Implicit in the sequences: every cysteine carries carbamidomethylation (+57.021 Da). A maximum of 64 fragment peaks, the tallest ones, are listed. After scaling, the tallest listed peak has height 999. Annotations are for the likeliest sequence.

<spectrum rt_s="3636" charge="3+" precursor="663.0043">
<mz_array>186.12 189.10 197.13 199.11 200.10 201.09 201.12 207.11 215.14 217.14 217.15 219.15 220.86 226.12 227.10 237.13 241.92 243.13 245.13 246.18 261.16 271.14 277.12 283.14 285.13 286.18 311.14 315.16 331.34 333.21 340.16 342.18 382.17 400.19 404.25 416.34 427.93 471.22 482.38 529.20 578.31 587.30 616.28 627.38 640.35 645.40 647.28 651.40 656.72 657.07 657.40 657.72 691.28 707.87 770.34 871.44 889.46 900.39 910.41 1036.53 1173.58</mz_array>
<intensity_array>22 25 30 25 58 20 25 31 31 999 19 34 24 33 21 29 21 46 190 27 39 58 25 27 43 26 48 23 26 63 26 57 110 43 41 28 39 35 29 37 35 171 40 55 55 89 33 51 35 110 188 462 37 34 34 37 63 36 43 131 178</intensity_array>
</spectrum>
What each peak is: 246.18 y2 +VK | 333.21 y3 +S | 404.25 y4 +A | 645.40 y6 +QL | 889.46 y8 +ED | 1036.53 y9 +F | 1173.58 y10 +H | 587.30 y10^2 | 707.87 y13^2 +AAV | 245.13 b2 +MI | 627.38 y6-18 | 871.44 y8-18 | 217.14 a2 | 200.10 internal AGA | 201.09 internal EA | 215.14 internal IE-28 | 237.13 internal VH | 243.13 internal IE | 271.14 internal AGAA | 277.12 internal FE | 285.13 internal HF | 529.20 internal HFED
Peptide call: MIEAGAAAVHFEDQLASVK, very strong, 99%
Modified residues: none
Molecular formula: C87H139N23O28S
Calculated monoisotopic mass: 1985.9881 Da
Precursor error: +1.5 ppm
Explained intensity: 54%
Observed mass: 1985.991 Da

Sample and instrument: Digestion protease: trypsin. Instrument = Q Exactive; fragmentation = HCD.